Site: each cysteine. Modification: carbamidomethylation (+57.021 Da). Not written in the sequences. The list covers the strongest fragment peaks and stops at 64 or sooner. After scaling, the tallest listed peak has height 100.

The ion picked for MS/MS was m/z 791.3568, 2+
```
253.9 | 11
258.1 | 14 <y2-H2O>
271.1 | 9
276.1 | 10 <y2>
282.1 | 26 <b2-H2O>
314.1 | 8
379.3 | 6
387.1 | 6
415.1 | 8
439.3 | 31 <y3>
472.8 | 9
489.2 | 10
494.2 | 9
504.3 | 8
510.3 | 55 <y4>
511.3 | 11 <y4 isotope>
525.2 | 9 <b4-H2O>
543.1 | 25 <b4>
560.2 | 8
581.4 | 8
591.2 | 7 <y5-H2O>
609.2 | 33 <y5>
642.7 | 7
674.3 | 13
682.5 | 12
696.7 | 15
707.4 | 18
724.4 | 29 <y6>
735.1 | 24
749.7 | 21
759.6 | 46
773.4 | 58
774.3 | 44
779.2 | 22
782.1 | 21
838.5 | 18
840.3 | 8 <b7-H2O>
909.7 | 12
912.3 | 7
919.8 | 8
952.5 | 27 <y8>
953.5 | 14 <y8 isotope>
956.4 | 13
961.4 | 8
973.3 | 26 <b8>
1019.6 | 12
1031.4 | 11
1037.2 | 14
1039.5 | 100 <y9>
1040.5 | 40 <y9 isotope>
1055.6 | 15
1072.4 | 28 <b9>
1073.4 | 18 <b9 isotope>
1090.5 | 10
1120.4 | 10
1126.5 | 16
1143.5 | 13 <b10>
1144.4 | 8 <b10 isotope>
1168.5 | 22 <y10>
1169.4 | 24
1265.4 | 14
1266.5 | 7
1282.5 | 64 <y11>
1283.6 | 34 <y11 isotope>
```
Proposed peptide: (ac)-AWNESDLDVAYEK
Chance of being right: 0.65
Other possibilities: anything else 0.35
Precursor neutral mass: 1580.699 Da

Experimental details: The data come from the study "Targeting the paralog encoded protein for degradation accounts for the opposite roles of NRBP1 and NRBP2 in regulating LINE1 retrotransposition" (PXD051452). The sample is from Homo sapiens. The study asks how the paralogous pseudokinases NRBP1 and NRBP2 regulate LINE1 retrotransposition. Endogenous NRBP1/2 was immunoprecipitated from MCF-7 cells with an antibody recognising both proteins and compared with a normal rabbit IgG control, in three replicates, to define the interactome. Experimental condition: strain: MCF-7; material: cells; extract: immunoprecipitate, in-gel trypsin digest. The proteins underwent trypsin digestion. Fragment m/z values are accurate only to about 0.5.